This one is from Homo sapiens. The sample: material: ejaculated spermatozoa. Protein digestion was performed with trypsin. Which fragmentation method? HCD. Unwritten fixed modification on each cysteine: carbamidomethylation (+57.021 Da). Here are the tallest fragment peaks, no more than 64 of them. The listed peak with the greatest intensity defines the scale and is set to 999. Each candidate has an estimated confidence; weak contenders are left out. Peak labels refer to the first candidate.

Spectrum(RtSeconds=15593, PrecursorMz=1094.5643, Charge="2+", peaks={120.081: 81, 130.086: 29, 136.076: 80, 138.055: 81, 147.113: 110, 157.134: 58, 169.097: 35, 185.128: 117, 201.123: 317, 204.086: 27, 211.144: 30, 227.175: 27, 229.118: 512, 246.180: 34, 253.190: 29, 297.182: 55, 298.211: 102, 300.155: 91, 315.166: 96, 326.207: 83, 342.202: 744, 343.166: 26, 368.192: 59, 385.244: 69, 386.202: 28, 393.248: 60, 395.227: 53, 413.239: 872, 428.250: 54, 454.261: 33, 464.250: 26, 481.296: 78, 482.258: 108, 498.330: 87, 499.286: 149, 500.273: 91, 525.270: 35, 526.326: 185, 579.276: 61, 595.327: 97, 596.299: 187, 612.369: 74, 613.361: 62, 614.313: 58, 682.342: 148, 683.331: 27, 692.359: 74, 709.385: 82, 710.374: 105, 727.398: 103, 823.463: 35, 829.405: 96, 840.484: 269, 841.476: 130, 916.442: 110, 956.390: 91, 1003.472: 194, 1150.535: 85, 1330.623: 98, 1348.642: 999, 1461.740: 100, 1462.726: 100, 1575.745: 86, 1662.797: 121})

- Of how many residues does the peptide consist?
  Length: 20 residues.

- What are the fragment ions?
  120.08 F immonium, 130.09 y1-NH3, 147.11 y1, 157.13 int. LA-CO, 185.13 int. LA, 201.12 a2, 211.14 int. LP, 227.18 int. IL, 229.12 b2, 246.18 y2, 298.21 int. ILA, 315.17 int. LSN, 342.20 b3, 385.24 a4, 386.20 int. ALSN, 393.25 y3, 395.23 b4-H2O, 413.24 b4, 428.25 int. LSNL, 498.33 a5, 526.33 b5, 613.36 b6, 682.34 y6, 709.39 b7-H2O, 710.37 b7-NH3, 727.40 b7, 823.46 b8-NH3, 829.41 y7, 840.48 b8, 916.44 y8, 1003.47 y9, 1150.54 y10, 1330.62 y12-H2O, 1348.64 y12, 1461.74 y13, 1575.75 y14, 1662.80 y15

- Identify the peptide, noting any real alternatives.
  DILALSNLPTFSSFSSDFVK (0.99)

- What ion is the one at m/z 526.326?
  That peak, m/z 526.326, is b5: the first 5 residues (DILAL), charge 1+.

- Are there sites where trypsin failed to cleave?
  There are none.